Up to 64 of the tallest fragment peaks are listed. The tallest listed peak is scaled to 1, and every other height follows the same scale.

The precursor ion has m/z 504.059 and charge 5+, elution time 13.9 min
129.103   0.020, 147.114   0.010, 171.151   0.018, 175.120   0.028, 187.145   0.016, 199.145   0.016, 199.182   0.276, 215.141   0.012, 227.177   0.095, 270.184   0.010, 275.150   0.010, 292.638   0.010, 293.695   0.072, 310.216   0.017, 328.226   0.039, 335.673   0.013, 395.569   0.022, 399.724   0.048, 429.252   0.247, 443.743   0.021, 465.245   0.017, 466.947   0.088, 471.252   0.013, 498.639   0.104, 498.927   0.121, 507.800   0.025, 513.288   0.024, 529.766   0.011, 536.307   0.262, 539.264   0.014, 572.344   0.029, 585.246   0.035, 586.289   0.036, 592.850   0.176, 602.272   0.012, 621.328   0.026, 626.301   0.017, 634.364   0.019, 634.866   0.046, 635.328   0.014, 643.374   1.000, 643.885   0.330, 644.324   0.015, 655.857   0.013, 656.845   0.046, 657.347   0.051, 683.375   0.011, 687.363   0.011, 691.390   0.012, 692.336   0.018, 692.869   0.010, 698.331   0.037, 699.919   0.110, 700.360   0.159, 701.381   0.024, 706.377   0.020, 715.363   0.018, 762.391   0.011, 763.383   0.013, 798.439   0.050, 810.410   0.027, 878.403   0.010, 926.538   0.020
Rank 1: LRDSYGADQVVATDIRSDKNHR, high, 90%
Molecular formula: C104H170N36O37 | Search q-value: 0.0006 | From protein: L-threonine 3-dehydrogenase, mitochondrial (DEACI_1360, A0A8S0XVZ4) | Protein positions: 21-42 | Taxon: Acididesulfobacillus acetoxydans
Fragment ions: 175.120 is y1, 513.288 is y8 2+, 621.328 is y10 2+, 656.845 is y11 2+, 706.377 is y12 2+, 471.252 is y12 3+, 635.328 is b5, 692.336 is b6, 763.383 is b7, 878.403 is b8, 536.307 is y4-H2O, 657.347 is y11 2+ iso1
Likely interfering peptide: QAMRDIPEGPVTAK [z=3] - 147.114 is y1, 572.344 is y6, 602.272 is b5, 715.363 is b6, 798.439 is y8

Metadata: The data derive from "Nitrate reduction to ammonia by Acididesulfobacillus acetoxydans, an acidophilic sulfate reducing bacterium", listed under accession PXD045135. The biological source of the sample is Acididesulfobacillus acetoxydans. Sample details: strain: DSM 29876; material: cells; medium: anoxic basal medium with glycerol and yeast extract; time: mid-exponential phase; treatment: sulfate as electron acceptor (20 mM sulfate). Cleavage enzyme: trypsin. Spectra from Orbitrap Exploris 480, fragmentation method HCD.